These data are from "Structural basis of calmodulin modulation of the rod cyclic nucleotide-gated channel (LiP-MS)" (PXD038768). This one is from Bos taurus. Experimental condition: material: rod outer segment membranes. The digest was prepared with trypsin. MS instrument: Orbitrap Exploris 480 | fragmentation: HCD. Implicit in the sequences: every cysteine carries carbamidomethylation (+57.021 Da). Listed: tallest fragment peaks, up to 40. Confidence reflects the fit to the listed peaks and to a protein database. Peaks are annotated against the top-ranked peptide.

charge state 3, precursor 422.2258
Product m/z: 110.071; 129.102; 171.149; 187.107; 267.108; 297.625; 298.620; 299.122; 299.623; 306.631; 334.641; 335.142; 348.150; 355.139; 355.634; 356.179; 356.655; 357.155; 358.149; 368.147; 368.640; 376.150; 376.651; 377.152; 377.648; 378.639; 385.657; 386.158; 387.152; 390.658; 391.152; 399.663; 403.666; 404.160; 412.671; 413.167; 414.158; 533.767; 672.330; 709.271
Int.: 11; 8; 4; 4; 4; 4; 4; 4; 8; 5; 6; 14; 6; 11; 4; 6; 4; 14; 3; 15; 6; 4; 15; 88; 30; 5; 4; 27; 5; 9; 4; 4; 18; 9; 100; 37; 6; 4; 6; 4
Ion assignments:
mz,ion
110.071,immonium H
171.149,a2
356.179,y9+++
533.767,y9++
672.330,y6
Best candidate: VVHEKPDDLGR
Reliability: tentative, 50%
Competing matches: another sequence or form (tentative, 50%)
Observed mass: 1263.656 Da